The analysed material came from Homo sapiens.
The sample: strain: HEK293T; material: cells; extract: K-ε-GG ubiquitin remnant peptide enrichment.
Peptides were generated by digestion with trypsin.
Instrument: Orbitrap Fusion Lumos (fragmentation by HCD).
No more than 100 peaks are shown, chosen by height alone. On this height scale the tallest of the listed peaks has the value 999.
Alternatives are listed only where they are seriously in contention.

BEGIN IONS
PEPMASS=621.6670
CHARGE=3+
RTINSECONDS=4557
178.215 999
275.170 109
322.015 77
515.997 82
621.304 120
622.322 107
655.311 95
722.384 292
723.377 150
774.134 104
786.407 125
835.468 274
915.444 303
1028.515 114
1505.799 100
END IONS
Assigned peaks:
| m/z | ion |
|---|---|
| 275.170 | y2 |
| 655.311 | b5-H2O |
| 722.384 | y6 |
| 786.407 | b6 |
| 835.468 | y7 |
| 915.444 | b7 |
| 1028.515 | b8 |
Proposed sequence: TK(+114.04)EEALELINGYIQK (strong)
Theoretical neutral mass: 1861.9785 Da
Mass error: +0.3 ppm
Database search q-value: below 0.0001
Protein's organism: Homo sapiens
Observed mass: 1861.979 Da
Residues whose order the peaks leave open: T1-L6, N10-I13, Q14-K15